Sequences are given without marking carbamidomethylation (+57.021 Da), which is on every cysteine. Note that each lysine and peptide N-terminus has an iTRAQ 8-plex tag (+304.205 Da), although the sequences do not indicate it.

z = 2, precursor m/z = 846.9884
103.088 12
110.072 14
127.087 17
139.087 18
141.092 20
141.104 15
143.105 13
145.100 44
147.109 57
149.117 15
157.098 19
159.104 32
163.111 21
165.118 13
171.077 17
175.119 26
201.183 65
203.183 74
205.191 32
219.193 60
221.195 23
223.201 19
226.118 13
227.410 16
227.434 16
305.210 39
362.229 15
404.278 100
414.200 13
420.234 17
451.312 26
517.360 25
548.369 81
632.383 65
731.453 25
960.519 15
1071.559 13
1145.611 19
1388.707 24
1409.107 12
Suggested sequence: VLDVNDNAPK 0.99
Calculated monoisotopic mass: 1691.9668 Da; Matched intensity: 34%; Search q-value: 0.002; Measured neutral mass: 1691.962 Da
Marked peaks: y1+ 451.31, y2+ 548.37, b1+ 404.28, b2+ 517.36, b3+ 632.38, b4+ 731.45, b6+ 960.52, b8+ 1145.61, cleaved tag 305.21

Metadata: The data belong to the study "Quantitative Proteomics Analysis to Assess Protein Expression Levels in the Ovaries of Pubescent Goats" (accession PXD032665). The sample under study is from Capra hircus. Sample conditions: strain: Anhui white goat; material: ovary; itraq mix: prepubertal and pubertal ovaries. Proteolysis was carried out with trypsin. Spectra were acquired on Q Exactive HF.